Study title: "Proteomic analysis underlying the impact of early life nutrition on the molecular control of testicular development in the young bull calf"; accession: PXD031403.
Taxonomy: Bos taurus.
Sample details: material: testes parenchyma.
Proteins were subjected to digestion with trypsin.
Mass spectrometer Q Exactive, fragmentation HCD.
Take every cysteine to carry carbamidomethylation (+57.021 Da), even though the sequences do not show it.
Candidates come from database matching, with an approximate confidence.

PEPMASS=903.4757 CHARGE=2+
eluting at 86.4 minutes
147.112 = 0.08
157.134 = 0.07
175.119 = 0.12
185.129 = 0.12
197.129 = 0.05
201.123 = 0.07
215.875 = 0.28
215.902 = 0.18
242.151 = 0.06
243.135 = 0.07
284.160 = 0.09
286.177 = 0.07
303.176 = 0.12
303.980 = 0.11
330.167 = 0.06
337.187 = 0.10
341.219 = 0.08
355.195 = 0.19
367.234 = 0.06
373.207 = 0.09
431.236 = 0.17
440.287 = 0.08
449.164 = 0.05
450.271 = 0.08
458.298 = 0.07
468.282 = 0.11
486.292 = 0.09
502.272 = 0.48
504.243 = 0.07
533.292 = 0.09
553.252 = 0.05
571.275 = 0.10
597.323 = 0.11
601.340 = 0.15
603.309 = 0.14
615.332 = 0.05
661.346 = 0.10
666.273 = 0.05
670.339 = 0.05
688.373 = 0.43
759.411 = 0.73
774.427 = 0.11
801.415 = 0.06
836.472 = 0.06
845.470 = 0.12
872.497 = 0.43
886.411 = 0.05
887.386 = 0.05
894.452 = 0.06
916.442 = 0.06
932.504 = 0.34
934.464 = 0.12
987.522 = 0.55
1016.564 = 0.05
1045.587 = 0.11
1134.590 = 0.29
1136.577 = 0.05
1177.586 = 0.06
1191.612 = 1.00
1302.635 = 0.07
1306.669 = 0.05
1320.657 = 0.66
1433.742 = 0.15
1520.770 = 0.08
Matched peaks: {"175.119": "y1", "303.176": "y2", "431.236": "y3", "502.272": "y4", "601.340": "y5", "688.373": "y6", "759.411": "y7", "872.497": "y8", "987.522": "y9", "1134.590": "y10", "1191.612": "y11", "1320.657": "y12", "1433.742": "y13", "1520.770": "y14", "185.129": "b2", "286.177": "b3", "373.207": "b4", "486.292": "b5", "615.332": "b6", "1302.635": "y12-H2O", "355.195": "b4-H2O", "468.282": "b5-H2O", "597.323": "b6-H2O", "801.415": "b8-H2O", "916.442": "b9-H2O", "157.134": "a2", "458.298": "a5", "201.123": "int. SL", "243.135": "int. LE", "330.167": "int. SLE", "449.164": "int. EGFD"}
Leading candidate: LATSLEGFDIASVAQQR (0.99)
Calculated mass: 1804.9319 Da; Explained intensity: 68%; Bonds covered: 15 of 16; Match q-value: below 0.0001; Taxon: Bos taurus; Order taken from the database: L1-A2